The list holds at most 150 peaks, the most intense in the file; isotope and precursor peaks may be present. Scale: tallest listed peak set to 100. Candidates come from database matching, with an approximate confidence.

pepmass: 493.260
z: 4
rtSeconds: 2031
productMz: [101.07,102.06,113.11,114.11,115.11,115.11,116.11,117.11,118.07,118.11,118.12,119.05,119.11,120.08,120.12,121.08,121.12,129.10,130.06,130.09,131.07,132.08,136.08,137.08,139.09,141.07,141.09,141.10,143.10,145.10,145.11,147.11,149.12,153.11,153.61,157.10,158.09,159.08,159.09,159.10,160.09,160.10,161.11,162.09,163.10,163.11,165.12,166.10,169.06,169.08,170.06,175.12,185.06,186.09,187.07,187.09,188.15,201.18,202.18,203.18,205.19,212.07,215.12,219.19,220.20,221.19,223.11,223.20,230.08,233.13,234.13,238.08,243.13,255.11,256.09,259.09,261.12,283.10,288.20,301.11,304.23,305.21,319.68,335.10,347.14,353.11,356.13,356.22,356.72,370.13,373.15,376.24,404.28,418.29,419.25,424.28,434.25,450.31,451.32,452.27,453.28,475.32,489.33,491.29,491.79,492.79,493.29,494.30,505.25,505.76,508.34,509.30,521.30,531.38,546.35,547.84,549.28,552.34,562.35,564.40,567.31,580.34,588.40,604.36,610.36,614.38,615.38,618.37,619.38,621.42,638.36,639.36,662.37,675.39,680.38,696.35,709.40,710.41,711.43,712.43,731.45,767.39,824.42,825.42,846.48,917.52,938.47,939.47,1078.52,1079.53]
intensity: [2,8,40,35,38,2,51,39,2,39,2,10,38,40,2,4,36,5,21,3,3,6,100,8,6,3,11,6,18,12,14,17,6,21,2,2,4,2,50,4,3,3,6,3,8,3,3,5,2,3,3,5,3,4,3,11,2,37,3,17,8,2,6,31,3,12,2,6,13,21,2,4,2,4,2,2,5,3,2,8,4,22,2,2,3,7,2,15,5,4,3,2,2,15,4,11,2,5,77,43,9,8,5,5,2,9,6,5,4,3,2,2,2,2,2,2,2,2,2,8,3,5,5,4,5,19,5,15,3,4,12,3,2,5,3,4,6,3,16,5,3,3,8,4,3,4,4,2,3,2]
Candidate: (itraq8)-FWADNASYPYK(itraq8) 0.99
Modified residues: an iTRAQ 8-plex tag on the N-terminus and an iTRAQ 8-plex tag on K11; Intensity explained: 50%; Cleavages seen: 7 of 10; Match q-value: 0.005; Source protein: Nitrate transport protein (MAE_14800, B0JUB4); Observed mass: 1969.011 Da
Fragment ions: 451.32 y1; 614.38 y2; 711.43 y3; 356.22 y3^2; 638.36 b2; 709.40 b3; 824.42 b4; 938.47 b5; 1078.52 b7-H2O; 424.28 a1; 610.36 a2; 301.11 int(ADN); 373.15 int(WAD); 136.08 immonium Y; 159.09 immonium W; 305.21 whole tag; 113.11 reporter ion; 114.11 reporter ion; 115.11 reporter ion; 115.11 reporter ion; 116.11 reporter ion; 117.11 reporter ion; 118.11 reporter ion; 118.12 reporter ion; 119.11 reporter ion; 120.12 reporter ion; 121.12 reporter ion; 137.08 immonium Y 13C; 160.10 immonium W 13C; 356.72 y3^2 13C; 615.38 y2 13C; 639.36 b2 13C; 710.41 b3 13C; 712.43 y3 13C; 825.42 b4 13C; 939.47 b5 13C

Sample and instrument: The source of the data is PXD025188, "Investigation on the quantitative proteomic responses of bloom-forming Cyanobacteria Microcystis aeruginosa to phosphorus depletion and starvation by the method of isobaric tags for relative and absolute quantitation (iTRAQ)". Sample: Microcystis aeruginosa. The study asks how phosphorus limitation changes the proteome of the bloom-forming cyanobacterium Microcystis aeruginosa FACHB-905 and its microcystin production. Cultures were grown for 7 days at 5.4, 0.054 or 0 mg/L phosphorus, and biological replicates were combined in one 8-plex iTRAQ experiment. The runs are the 15 SCX fractions of that single labelled mixture. Experimental condition: strain: FACHB-905; material: cells; medium: BG-11 with varied phosphorus; time: 7 days; mixed conditions: phosphorus 5.4 mg/L (2 replicates), 0.054 mg/L (3 replicates), 0 mg/L (3 replicates); fraction: SCX fraction 7. The peptides result from digestion with trypsin. Instrument: Q Exactive HF, HCD.